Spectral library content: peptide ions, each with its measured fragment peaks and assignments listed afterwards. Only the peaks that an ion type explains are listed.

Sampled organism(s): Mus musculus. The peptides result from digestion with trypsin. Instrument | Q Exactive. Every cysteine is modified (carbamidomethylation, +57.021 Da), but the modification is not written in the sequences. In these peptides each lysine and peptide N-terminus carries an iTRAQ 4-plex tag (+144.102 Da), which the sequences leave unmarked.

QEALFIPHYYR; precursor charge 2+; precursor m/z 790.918
#1 110.07 28 <imm(H)>
#2 120.08 12 <imm(F)>
#3 136.08 14 <imm(Y)>
#4 145.11 47 <whole tag>
#5 158.09 10 <y1-NH3>
#6 175.12 100 <y1>
#7 207.12 15 <internal PH-CO>
#8 235.12 73 <internal PH>
#9 245.17 9 <a1>
#10 273.17 30 <b1>
#11 301.13 8 <internal HY>
#12 321.15 8 <y2-NH3>
#13 327.13 8 <internal YY>
#14 338.18 9 <y2>
#15 374.22 7 <a2>
#16 398.18 19 <internal PHY>
#17 402.21 26 <b2>
#18 445.25 7 <a3>
#19 473.25 56 <b3>
#20 484.22 7 <y3-NH3>
#21 501.25 9 <y3>
#22 558.34 10 <a4>
#23 561.25 8 <internal PHYY>
#24 586.33 46 <b4>
#25 621.28 7 <y4-NH3>
#26 705.41 7 <a5>
#27 718.33 28 <y5-NH3>
#28 733.40 25 <b5>
#29 735.36 46 <y5>
#30 846.48 7 <b6>
#31 848.43 12 <y6>
#32 995.51 22 <y7>
#33 1108.59 12 <y8>
#34 1179.63 19 <y9>
#35 1308.68 14 <y10>
Probability: 0.99